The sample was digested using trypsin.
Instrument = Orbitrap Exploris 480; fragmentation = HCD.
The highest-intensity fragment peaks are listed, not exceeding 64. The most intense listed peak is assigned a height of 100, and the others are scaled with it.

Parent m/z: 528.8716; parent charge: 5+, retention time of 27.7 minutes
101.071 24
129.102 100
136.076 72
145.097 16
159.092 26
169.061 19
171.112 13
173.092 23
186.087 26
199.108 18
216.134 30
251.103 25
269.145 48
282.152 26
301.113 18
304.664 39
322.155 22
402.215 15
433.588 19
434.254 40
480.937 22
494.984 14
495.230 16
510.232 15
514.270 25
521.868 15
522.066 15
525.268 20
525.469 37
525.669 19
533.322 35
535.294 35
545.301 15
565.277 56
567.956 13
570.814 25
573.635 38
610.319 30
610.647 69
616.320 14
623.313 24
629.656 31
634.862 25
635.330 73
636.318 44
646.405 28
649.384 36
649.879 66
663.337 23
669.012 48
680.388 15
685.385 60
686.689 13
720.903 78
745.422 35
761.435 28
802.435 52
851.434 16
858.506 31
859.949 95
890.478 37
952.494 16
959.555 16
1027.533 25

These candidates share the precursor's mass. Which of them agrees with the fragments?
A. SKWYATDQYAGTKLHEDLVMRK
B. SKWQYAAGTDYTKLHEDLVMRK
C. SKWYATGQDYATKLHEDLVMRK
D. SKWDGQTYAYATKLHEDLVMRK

Option C. Matched b and y fragment ions: 17 for A, 12 for B, 24 for C and 16 for D.

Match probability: 0.99
Peak assignments:
129.102,y1-H2O
859.949,y14(2+)
720.903,y12(2+)
635.330,y16(3+)
136.076,immonium Y
685.385,y11(2+)
565.277,b4
802.435,y13(2+)
669.012,y17(3+)
636.318,b5
434.254,y3
573.635,y14(3+)
525.469,p-NH3(5+)
890.478,y7
535.294,y13(3+)
533.322,y4
216.134,b2
646.405,y5
761.435,y6
159.092,immonium W
186.087,int(GQ)
514.270,y8(2+)
634.862,y10(2+)
570.814,y9(2+)
1027.533,y8
101.071,immonium Q
173.092,int(AT)
480.937,y12(3+)
525.268,p-H2O(5+)
525.669,p-NH3(5+) M+1
199.108,b2-NH3
301.113,int(GQD)
851.434,y14-NH3(2+)
145.097,int(AT-CO)
952.494,y16(2+)
402.215,b3
510.232,b9-H2O(2+)
616.320,y15(3+)